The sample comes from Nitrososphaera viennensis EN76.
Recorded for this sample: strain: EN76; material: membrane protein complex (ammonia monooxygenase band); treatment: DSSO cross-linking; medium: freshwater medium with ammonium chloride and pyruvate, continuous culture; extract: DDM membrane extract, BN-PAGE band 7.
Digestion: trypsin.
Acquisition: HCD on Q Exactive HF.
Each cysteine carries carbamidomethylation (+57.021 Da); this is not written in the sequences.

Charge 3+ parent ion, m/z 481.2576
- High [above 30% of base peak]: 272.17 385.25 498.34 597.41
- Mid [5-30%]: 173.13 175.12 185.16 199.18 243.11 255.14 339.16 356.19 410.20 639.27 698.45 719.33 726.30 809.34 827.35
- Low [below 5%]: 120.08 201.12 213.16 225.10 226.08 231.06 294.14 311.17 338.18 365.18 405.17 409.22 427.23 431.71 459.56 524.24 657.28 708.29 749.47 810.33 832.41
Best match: QNLADDSTVLIPR (prob. 0.99)
Elemental formula: C61H104N18O22
Precursor error: -4.4 ppm
Explained intensity: 85%
Backbone bonds with an ion: 10 of 12
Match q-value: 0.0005
Source protein: ABC-1 domain-containing protein (NVIE_027970, A0A060HKN0)
Protein positions: 236-248
Observed mass: 1440.751 Da
Residues the ladder does not order: Q1-N2
Peak identities: 173.13: internal TV-CO, 175.12: y1, 185.16: internal VL-CO, 201.12: internal TV, 213.16: internal VL, 225.10: b2-H2O, 226.08: b2-NH3, 231.06: internal DD, 243.11: b2, 255.14: y2-NH3, 272.17: y2, 338.18: b3-H2O, 339.16: b3-NH3, 356.19: b3, 385.25: y3, 409.22: b4-H2O, 410.20: b4-NH3, 427.23: b4, 498.34: y4, 524.24: b5-H2O, 597.41: y5, 639.27: b6-H2O, 657.28: b6, 698.45: y6, 726.30: b7-H2O, 827.35: b8-H2O